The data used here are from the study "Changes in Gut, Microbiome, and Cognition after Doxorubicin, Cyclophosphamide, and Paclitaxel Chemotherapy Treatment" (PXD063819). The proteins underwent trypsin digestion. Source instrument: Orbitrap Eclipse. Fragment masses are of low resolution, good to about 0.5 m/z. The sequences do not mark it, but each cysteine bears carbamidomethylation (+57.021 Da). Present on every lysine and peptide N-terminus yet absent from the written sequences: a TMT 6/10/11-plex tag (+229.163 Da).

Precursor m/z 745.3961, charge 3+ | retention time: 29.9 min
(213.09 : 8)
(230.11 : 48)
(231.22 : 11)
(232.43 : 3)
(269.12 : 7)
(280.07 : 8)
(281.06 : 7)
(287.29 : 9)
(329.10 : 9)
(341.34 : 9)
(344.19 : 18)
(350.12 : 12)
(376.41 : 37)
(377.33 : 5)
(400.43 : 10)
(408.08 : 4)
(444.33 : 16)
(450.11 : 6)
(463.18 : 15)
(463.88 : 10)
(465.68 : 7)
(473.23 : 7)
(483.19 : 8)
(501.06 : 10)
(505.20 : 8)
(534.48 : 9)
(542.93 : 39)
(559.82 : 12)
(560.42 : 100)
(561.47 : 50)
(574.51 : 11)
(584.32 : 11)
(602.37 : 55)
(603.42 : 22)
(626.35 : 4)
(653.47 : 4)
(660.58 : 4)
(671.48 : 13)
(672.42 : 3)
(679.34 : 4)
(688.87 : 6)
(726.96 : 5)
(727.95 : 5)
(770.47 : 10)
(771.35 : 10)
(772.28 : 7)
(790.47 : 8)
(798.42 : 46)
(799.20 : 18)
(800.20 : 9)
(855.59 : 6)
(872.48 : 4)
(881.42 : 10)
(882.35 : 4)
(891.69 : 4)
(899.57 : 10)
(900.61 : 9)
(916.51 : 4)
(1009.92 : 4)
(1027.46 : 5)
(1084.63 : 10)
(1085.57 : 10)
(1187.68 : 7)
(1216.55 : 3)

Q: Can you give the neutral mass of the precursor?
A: Using (m/z − 1.00728) × 3, the mass is 2233.166 Da.

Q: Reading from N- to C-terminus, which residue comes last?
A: Lysine, i.e. K.

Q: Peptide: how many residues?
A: It contains 17 residues.

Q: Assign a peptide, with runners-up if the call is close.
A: {"VDGTPVTQGMETTQPSK": "99%"}

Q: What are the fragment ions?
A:
y1 376.41
y3 560.42
b2 444.33
b4 602.37
b6 798.42
b7 899.57
b8 1027.46
b9 1084.63
b9²⁺ 542.93
y6-H2O 872.48
b4-H2O 584.32
a3 473.23
a6 770.47
y4-NH3 or a5 671.48
y1 13C 377.33
b4 13C 603.42

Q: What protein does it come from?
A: Ig lambda-1 chain C region (P01843), residues 43 to 59 (not unique: other genes encoding it, 4).